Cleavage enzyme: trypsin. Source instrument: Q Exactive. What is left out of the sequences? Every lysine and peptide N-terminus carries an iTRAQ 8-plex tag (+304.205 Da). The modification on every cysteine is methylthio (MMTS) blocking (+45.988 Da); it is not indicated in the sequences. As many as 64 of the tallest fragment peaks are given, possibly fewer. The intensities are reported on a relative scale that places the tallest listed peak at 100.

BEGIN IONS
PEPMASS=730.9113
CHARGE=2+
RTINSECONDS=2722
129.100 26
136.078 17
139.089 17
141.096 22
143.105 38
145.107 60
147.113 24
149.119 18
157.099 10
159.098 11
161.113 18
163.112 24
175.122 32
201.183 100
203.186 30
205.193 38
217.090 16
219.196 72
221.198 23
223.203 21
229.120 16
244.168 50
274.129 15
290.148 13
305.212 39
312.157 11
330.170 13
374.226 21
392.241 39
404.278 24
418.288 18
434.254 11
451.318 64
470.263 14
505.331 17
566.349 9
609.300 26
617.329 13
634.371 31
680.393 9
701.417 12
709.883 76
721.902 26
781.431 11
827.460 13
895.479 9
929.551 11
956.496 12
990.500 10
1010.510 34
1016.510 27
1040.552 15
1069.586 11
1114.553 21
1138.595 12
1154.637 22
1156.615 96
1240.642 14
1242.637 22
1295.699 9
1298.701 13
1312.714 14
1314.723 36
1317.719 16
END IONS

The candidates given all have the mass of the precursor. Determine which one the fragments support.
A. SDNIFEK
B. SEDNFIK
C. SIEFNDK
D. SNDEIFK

C fits best. b and y ions matched to peaks: 4 for A, 4 for B, 12 for C and 4 for D.

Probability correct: 99%
Assigned peaks: 305.212 is cleaved tag, 392.241 is b1, 451.318 is y1, 505.331 is b2, 566.349 is y2, 634.371 is b3, 680.393 is y3, 721.902 is p-H2O++, 781.431 is b4, 827.460 is y4, 895.479 is b5, 956.496 is y5, 1010.510 is b6, 1069.586 is y6